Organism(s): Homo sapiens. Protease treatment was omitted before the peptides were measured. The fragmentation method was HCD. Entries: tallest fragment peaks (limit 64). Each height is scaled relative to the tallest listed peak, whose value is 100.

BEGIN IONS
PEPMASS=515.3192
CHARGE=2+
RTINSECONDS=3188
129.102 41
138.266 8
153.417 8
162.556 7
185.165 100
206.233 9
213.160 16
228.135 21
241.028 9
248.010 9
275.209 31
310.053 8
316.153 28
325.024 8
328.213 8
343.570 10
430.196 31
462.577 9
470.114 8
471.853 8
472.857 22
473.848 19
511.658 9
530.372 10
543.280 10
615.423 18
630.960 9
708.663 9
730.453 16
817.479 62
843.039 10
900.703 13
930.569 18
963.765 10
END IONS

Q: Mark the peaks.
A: 275.209 [y2], 615.423 [y5], 730.453 [y6], 817.479 [y7], 930.569 [y8], 213.160 [b2], 129.102 [y1-H2O], 185.165 [a2], 228.135 [int IN], 316.153 [int LSD], 430.196 [int SDIN]

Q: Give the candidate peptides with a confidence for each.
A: VLSDINLKK, 99%

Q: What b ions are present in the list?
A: b2.

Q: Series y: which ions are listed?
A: y2, y5, y6, y7 and y8.

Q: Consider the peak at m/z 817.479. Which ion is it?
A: m/z 817.479 is due to y7, that is, the last 7 residues (SDINLKK), charge 1+.

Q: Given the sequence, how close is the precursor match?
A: The error is +0.8 ppm, given a calculated m/z of 515.3188.